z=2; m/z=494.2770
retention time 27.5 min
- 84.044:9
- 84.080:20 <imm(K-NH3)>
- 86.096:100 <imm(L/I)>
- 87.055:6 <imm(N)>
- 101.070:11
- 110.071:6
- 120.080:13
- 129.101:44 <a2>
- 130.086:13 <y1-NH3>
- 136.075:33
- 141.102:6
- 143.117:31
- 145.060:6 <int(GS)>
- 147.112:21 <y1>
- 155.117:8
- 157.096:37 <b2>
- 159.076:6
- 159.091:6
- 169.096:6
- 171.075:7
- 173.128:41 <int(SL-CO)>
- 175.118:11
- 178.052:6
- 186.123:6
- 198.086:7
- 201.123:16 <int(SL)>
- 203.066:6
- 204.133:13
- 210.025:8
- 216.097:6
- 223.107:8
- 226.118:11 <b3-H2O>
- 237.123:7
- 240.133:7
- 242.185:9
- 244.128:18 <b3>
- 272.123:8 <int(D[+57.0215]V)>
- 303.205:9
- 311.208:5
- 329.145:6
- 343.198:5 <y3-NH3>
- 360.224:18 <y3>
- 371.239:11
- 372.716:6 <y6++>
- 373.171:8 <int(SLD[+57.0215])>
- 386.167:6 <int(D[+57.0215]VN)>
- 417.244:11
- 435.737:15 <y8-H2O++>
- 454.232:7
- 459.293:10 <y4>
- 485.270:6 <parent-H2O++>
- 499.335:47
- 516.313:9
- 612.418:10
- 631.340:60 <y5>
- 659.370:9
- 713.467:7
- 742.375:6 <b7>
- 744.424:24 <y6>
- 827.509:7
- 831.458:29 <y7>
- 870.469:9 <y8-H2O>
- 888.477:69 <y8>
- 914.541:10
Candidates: {"VGSLD[+57.0215]VNVK": "70%"}

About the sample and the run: Biological source: Mus musculus. The sample: material: keratinocytes; genotype: Cre-inducible TurboID-MAP3K1 transgenic. The proteins were cleaved with trypsin. Spectra were recorded on Orbitrap Eclipse using HCD fragmentation.